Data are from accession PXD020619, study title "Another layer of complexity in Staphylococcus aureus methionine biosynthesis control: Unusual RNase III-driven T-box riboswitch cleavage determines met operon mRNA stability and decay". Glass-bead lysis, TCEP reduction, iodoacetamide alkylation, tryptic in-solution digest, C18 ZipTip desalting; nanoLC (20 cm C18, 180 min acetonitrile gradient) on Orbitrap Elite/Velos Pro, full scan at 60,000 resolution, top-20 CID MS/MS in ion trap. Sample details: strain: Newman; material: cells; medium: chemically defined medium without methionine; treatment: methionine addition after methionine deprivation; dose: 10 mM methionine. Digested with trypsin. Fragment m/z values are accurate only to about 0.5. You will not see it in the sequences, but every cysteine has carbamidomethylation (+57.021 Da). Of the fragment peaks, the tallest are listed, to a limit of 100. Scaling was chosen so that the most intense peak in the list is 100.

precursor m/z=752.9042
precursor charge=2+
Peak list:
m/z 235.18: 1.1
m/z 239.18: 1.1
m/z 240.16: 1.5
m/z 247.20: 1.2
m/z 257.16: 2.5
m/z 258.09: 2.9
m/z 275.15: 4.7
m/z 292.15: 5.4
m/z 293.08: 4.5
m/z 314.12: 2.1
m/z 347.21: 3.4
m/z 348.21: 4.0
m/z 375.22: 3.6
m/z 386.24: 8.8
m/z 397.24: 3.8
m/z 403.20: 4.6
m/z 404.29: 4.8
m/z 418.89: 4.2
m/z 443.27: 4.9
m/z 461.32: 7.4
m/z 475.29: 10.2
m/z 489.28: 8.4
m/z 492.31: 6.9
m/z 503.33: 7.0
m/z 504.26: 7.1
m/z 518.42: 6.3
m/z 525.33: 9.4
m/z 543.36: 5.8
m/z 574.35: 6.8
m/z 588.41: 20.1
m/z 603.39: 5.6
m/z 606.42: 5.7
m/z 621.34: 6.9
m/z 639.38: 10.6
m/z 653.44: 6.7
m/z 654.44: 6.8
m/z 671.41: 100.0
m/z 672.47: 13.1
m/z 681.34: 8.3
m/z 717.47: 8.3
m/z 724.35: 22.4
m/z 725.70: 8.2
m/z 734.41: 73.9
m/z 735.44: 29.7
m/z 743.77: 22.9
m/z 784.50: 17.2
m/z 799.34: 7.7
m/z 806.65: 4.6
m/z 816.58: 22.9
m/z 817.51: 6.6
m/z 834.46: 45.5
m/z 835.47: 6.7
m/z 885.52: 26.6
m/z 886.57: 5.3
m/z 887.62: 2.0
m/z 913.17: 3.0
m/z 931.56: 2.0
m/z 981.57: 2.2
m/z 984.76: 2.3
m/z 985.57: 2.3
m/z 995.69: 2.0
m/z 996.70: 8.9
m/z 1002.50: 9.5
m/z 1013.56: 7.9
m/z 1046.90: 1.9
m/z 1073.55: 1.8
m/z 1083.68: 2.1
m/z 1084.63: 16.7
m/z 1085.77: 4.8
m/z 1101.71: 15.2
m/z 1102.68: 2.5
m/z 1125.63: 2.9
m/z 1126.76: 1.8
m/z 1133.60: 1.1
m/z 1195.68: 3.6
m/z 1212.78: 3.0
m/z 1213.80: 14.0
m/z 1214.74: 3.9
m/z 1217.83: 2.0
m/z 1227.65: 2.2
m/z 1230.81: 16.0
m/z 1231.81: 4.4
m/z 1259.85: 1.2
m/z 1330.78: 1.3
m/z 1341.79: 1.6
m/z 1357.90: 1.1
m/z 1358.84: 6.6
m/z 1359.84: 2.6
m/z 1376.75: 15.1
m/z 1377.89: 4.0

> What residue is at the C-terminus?
That is lysine (K).

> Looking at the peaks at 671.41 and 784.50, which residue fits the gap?
Difference 113.09, in line with leucine or isoleucine (L/I) (residue mass 113.08).

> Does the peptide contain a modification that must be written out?
Negative.

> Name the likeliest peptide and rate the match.
KYEAQTIPAVEQK
Confidence: almost certain

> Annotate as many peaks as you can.
y_2-H2O = 257.16 | y_2-NH3 = 258.09 | b_2 = 292.15 | y_3-H2O = 386.24 | b_3-H2O = 403.20 | y_8 2+ = 443.27 | b_4-NH3 = 475.29 | b_4 = 492.31 | y_4 = 503.33 | y_5 = 574.35 | b_5-NH3 = 603.39 | y_6-H2O = 653.44 | y_6-NH3 = 654.44 | y_6 = 671.41 | y_6 M+1 = 672.47 | prec-H2O 2+ = 743.77 | y_7 = 784.50 | b_7-H2O = 816.58 | b_7 = 834.46 | b_7 M+1 = 835.47 | y_8 = 885.52 | y_8 M+1 = 886.57 | b_8 = 931.56 | b_9 = 1002.50 | y_9 = 1013.56 | b_10-H2O = 1083.68 | y_10 = 1084.63 | y_10 M+1 = 1085.77 | b_10 = 1101.71 | b_10 M+1 = 1102.68 | y_11-H2O = 1195.68 | b_11-H2O = 1212.78 | y_11 = 1213.80 | y_11 M+1 = 1214.74 | b_11 = 1230.81 | b_11 M+1 = 1231.81 | y_12 = 1376.75 | y_12 M+1 = 1377.89

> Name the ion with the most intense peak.
What appears at m/z 671.41 is y_6, namely the last 6 residues (PAVEQK), charge 1+.

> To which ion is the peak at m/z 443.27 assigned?
It is y_8 2+ at m/z 443.27: the last 8 residues (TIPAVEQK), charge 2+.

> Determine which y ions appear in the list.
y4, y5, y6, y7, y8, y9, y10, y11 and y12.